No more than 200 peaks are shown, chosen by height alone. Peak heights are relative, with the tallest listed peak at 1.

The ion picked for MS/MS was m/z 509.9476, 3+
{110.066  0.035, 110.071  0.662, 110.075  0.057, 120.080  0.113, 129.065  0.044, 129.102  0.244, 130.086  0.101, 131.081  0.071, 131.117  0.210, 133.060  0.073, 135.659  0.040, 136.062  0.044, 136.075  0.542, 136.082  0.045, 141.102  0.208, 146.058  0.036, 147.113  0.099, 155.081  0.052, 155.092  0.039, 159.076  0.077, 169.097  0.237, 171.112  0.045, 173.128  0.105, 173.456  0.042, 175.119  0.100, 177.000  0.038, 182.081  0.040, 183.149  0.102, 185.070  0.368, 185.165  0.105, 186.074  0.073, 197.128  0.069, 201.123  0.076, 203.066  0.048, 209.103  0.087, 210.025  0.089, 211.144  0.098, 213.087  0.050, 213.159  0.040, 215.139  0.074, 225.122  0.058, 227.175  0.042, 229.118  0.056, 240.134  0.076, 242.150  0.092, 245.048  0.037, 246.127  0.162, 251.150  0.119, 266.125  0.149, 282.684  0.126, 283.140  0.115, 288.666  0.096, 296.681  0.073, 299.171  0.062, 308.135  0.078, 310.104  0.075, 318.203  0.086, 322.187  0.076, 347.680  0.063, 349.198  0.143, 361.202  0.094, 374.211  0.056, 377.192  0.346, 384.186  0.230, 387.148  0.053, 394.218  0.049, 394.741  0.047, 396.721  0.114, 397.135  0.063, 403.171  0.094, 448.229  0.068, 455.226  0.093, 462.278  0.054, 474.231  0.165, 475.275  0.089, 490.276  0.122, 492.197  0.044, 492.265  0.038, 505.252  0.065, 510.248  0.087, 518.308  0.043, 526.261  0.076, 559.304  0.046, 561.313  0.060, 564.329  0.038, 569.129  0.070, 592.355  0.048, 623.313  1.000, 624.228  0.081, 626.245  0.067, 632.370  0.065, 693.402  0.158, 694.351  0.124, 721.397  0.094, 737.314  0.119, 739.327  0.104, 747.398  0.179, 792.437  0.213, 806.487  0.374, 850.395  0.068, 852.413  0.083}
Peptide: HQKVVEIAPAAHLD
Estimated confidence: 0.99
Competing matches: nothing close
Precursor mass error: +0.3 ppm | Backbone bonds with an ion: 9 of 13 | Neutral mass: 1526.821 Da | Order not shown by the fragments: H1-Q2, H12-D14
Assigned peaks: {"110.071": "H immonium", "229.118": "y2-H2O", "240.134": "internal APA", "266.125": "b2", "296.681": "b5++", "322.187": "internal AHL", "347.680": "y7++", "361.202": "b6++", "377.192": "b3-NH3", "384.186": "y3", "394.218": "b3", "455.226": "y4", "475.275": "b4-H2O", "490.276": "internal PAAHL", "526.261": "y5", "592.355": "b5", "623.313": "y6", "693.402": "a6", "694.351": "y7", "721.397": "b6"}

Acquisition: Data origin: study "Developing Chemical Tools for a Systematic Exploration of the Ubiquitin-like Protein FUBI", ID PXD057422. This one is from Homo sapiens. Sample details: strain: HEK293T; material: cell lysate pulldown; extract: neutravidin affinity pulldown. Protein cleavage by trypsin. The mass spectrometer used for acquisition was Orbitrap Exploris 480. Charge deconvolution was applied to those fragments whose charge was readable.